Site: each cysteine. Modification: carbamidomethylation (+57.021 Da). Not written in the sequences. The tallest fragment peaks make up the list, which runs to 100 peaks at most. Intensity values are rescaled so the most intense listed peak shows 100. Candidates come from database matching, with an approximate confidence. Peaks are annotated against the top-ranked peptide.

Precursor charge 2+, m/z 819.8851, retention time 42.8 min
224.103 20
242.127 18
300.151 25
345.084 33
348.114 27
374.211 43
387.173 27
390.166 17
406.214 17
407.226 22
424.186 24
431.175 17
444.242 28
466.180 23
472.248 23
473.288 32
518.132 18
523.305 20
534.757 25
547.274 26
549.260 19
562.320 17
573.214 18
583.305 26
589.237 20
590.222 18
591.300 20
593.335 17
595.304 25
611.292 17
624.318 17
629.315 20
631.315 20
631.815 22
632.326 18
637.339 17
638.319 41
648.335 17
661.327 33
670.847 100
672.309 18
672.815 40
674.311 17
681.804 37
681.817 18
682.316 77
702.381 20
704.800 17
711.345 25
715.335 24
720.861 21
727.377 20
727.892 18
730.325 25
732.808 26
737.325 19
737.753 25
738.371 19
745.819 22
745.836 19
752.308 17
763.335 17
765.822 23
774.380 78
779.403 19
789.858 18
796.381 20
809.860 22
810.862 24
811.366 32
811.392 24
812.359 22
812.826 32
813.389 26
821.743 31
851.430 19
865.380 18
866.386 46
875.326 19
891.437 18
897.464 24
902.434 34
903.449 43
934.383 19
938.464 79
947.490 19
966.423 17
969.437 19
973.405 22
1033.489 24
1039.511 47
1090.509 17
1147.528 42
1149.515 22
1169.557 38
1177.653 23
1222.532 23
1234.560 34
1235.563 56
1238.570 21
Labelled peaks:
ion	m/z
y3	374.21
y4	473.29
y6	774.38
y7	902.43
y8	1033.49
y9	1090.51
y10	1147.53
y11	1234.56
y12++	681.82
y13++	763.34
b5	549.26
b7	737.33
b8	865.38
y12-H2O++	672.82
prec-NH3++	811.37
Match: LYQSGGMQWDVAQR
How sure: 0.99
Mods: none; Chemical formula: C71H107N21O22S; Intensity explained: 18%; Backbone bonds with an ion: 10 of 13; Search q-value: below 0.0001; Source protein: Mucin-4 (MUC4, Q99102); Neutral mass: 1637.756 Da

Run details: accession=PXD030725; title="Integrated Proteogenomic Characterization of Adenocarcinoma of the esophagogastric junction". The sample is from Homo sapiens. Sample conditions: material: esophagogastric junction tissue. Proteins were subjected to digestion with trypsin. The instrument used was autoflex.